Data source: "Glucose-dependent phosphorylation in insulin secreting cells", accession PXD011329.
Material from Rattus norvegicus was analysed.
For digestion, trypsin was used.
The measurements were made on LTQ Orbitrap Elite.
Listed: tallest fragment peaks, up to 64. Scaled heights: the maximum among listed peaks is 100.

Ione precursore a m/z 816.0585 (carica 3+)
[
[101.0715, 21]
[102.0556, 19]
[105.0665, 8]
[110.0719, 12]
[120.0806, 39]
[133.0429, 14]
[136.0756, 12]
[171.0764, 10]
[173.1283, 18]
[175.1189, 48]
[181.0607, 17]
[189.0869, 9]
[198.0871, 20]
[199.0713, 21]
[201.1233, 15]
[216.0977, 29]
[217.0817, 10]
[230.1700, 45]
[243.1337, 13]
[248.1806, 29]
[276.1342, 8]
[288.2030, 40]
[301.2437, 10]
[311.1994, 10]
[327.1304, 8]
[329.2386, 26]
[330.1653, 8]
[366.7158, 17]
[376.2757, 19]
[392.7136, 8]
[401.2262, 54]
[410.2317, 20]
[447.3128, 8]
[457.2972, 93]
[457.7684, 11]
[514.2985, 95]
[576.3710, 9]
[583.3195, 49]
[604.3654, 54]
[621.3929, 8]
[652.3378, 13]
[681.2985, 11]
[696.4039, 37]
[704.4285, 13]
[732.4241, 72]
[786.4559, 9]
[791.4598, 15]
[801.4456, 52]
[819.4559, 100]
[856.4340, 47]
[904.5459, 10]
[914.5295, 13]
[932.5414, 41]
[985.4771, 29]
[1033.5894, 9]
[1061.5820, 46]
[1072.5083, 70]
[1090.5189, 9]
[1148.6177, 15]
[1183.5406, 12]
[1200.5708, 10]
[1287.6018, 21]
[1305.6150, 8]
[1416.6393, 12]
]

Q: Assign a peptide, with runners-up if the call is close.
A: [TMT6plex]-VQFQSLESQSEC[Carbamidomethyl]LS[Phospho]PELR
Est. probability: 99%

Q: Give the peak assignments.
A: immonium Q at 101.0715; immonium E at 102.0556; immonium F at 120.0806; immonium C(cam) at 133.0429; int SL-CO at 173.1283; y1 at 175.1189; int ES-CO at 189.0869; int QS-H2O at 198.0871; int ES-H2O at 199.0713; int SL at 201.1233; int QS at 216.0977; int ES at 217.0817; tag ion at 230.1700; int LE at 243.1337; int QF at 276.1342; y2 at 288.2030; a1 at 301.2437; b1 at 329.2386; int SLE at 330.1653; b2 at 457.2972; y4 at 514.2985; a3 at 576.3710; y5-H3PO4 at 583.3195; b3 at 604.3654; y5 at 681.2985; y6-H3PO4 at 696.4039; a4 at 704.4285; b4 at 732.4241; a5 at 791.4598; b5-H2O at 801.4456; b5 at 819.4559; y7-H3PO4 at 856.4340; a6 at 904.5459; b6-H2O at 914.5295; b6 at 932.5414; y8-H3PO4 at 985.4771; a7 at 1033.5894; b7 at 1061.5820; y9-H3PO4 at 1072.5083; b8 at 1148.6177; y10-H3PO4 at 1200.5708; y11-H3PO4 at 1287.6018; y12-H3PO4 at 1416.6393

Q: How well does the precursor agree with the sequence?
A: By calculation the m/z is 816.0556, which means an error of +3.5 ppm.

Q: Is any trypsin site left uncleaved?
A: No.